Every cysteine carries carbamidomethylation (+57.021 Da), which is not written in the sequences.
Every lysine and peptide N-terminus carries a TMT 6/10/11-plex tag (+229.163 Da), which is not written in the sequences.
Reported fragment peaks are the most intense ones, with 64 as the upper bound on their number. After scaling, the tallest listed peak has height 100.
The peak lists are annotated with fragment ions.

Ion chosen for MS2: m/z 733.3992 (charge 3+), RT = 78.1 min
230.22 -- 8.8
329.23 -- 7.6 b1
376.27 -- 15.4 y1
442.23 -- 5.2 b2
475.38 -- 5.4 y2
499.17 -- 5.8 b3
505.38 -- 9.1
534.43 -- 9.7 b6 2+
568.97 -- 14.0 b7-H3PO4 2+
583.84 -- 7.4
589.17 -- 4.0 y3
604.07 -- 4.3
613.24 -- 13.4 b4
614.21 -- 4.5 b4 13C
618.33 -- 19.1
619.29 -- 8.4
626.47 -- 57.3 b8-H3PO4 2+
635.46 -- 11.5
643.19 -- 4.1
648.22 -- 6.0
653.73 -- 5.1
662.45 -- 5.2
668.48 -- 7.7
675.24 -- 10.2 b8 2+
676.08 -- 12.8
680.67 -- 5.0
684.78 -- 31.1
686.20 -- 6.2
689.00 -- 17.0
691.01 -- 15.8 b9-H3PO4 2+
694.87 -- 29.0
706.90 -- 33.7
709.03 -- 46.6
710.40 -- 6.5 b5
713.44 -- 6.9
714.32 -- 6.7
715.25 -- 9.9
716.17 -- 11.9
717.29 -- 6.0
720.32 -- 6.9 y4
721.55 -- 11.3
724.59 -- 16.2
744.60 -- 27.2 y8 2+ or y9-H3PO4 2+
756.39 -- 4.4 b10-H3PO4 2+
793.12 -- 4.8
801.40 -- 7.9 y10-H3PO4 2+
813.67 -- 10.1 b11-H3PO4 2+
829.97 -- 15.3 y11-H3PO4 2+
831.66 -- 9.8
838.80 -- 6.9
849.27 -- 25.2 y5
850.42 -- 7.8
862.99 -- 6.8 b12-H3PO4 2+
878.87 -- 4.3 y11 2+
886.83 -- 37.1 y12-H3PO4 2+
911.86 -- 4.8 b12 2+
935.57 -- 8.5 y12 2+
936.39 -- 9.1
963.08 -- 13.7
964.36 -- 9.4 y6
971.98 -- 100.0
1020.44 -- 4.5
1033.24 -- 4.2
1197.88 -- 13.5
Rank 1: VLGNPKS[Phospho]DEMNVK (confidence 99%)
PTMs: phosphorylation on S7
Calculated monoisotopic mass: 2197.1786 Da
Precursor mass error: -1.3 ppm
Explained intensity: 40%
From protein: Myosin light polypeptide 6 (MYL6, P60660)
Residues: 51-63
Protein's organism: Homo sapiens
Measured neutral mass: 2197.176 Da

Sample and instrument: This one is from Homo sapiens. Protease: trypsin. Acquired on Orbitrap Fusion Lumos with CID. The fragment scans are low resolution (about ±0.5 m/z).